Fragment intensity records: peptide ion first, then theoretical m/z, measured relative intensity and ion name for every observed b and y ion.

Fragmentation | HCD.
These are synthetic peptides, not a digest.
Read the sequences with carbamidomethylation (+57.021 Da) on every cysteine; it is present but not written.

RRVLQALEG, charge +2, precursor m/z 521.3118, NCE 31
327.214 29 b5++
362.732 43 b6++
419.275 29 b7++
483.796 100 b8++

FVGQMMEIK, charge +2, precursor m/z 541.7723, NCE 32
147.113 8 y1
247.144 24 b2
260.197 13 y2
304.166 3 b3
389.239 6 y3
432.224 4 b4
520.280 9 y4
651.320 15 y5
779.379 3 y6
836.400 100 y7
935.469 11 y8

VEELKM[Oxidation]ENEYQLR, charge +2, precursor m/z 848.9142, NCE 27
175.119 20 y1
229.118 40 b2
358.161 100 b3
471.245 40 b4
579.325 40 y4
613.795 60 y9++
670.337 100 y10++
734.859 80 y11++
799.380 40 y12++
822.410 40 y6
951.453 60 y7
1098.488 100 y8
1226.583 40 y9

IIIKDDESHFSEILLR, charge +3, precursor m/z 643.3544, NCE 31
175.119 23 y1
227.175 48 b2
288.203 5 y2
340.259 3 b3
401.287 10 y3
439.261 2 y7++
507.790 15 y8++
514.371 14 y4
526.275 14 b9++
551.306 11 y9++
583.381 2 b5
599.809 3 b10++
615.828 7 y10++
673.341 16 y11++
707.846 6 b12++
730.446 59 y6
730.854 58 y12++
764.388 3 b13++
794.902 98 y13++
820.930 2 b14++
827.451 4 b7
851.444 100 y14++
877.514 57 y7
907.986 11 y15++
914.483 9 b8
1014.573 14 y8
1051.542 3 b9
1101.605 10 y9
1230.648 5 y10
1345.675 4 y11
1414.685 2 b12
1460.702 7 y12
1527.769 1 b13

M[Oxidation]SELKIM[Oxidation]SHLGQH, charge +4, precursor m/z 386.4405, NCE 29
156.077 100 y1
227.624 8 y4++
235.075 5 b2
284.135 2 y2
296.154 10 y5++
313.489 4 y8+++
339.670 10 y6++
341.157 41 y3
356.187 16 y9+++
364.117 3 b3
393.882 46 y10+++
413.187 25 y7++
436.896 6 y11+++
454.241 36 y4
463.228 15 b12+++
465.906 15 y12+++
469.729 40 y8++
476.728 4 b8++
533.777 25 y9++
590.319 8 y10++
591.300 6 y5
678.332 8 y6
825.367 3 y7
938.451 2 y8

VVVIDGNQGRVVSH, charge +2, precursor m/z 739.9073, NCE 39
156.077 38 y1
199.144 100 b2
243.109 24 y2
298.213 18 b3
342.177 4 y3
441.246 3 y4
477.249 3 y9++
534.763 3 y10++
591.305 2 y11++
597.347 1 y5
654.368 6 y6
782.427 4 y7
896.470 3 y8
953.491 29 y9
1038.569 4 b10
1068.518 25 y10
1137.637 1 b11
1181.602 16 y11
1280.671 10 y12

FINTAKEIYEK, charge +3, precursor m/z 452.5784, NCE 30
147.113 53 y1
261.160 17 b2
276.155 14 y2
375.203 3 b3
405.224 8 y6++
439.219 24 y3
440.742 11 y7++
491.266 33 y8++
540.790 4 b9++
548.288 100 y9++
552.303 18 y4
604.830 56 y10++
681.345 24 y5
804.425 5 b7
809.440 20 y6
880.477 24 y7
981.525 12 y8
1095.568 4 y9

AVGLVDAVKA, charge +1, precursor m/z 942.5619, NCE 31
171.113 28 b2
218.150 58 y2
228.134 65 b3
341.218 95 b4
388.255 25 y4
440.287 30 b5
503.282 35 y5
555.314 63 b6
626.351 100 b7
725.419 30 b8
772.456 17 y8

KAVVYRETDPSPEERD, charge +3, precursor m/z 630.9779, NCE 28
200.139 9 b2
290.146 2 y2
299.208 6 b3
323.146 9 y5++
398.276 4 b4
415.188 16 y7++
419.188 11 y3
474.269 2 b8++
531.783 99 b9++
548.231 2 y4
580.309 3 b10++
623.825 15 b11++
645.284 23 y5
665.797 3 y11++
732.316 3 y6
736.873 7 b13++
747.329 17 y12++
796.863 35 y13++
829.369 80 y7
846.397 65 y14++
881.916 100 y15++
944.396 2 y8
1062.558 8 b9

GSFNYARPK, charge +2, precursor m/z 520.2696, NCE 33
145.061 9 b2
147.113 2 y1
244.166 20 y2
292.129 2 b3
317.687 3 y5++
374.709 9 y6++
400.267 16 y3
406.172 5 b4
448.243 21 y7++
471.304 69 y4
491.759 10 y8++
569.235 4 b5
634.367 76 y5
748.410 100 y6
796.374 13 b7
895.478 20 y7

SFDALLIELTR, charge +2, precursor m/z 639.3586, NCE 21
175.119 8 y1
235.108 27 b2
276.167 17 y2
350.135 32 b3
389.251 16 y3
421.172 38 b4
518.293 51 y4
534.256 40 b5
595.843 1 y10++
631.377 90 y5
647.340 32 b6
744.461 100 y6
760.424 14 b7
857.545 38 y7
889.467 6 b8
928.583 19 y8
1002.551 5 b9
1043.609 52 y9
1103.598 2 b10

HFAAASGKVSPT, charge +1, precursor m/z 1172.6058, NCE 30
285.135 45 b2
356.172 21 b3
427.209 34 b4
498.246 63 b5
585.278 24 b6
588.335 14 y6
642.299 25 b7
675.367 18 y7
746.404 12 y8
770.394 92 b8
817.441 8 y9
869.463 87 b9
888.479 18 y10
956.495 100 b10
1035.547 10 y11

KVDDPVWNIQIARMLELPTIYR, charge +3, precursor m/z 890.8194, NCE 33
175.119 22 y1
228.171 5 b2
325.187 2 y5++
343.198 8 b3
458.225 23 b4
649.367 5 y5
654.346 2 b6
738.424 2 y12++
762.451 7 y6
802.453 5 y13++
858.995 5 y14++
890.482 15 b15++
916.017 9 y15++
1009.056 22 y16++
1058.590 8 y17++
1107.117 100 y18++
1135.618 3 y9
1164.630 17 y19++
1222.144 24 y20++
1271.678 23 y21++

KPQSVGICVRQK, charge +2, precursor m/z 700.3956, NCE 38
147.113 7 y1
226.155 27 b2
354.214 14 b3
431.272 8 y3
441.246 4 b4
523.792 4 y9++
530.341 8 y4
540.314 10 b5
563.313 6 b10++
627.343 12 b11++
636.348 48 y11++
690.372 25 y5
803.456 9 y6
860.477 69 y7
959.545 28 y8
1046.578 100 y9
1174.636 47 y10
1253.678 4 b11
1271.689 55 y11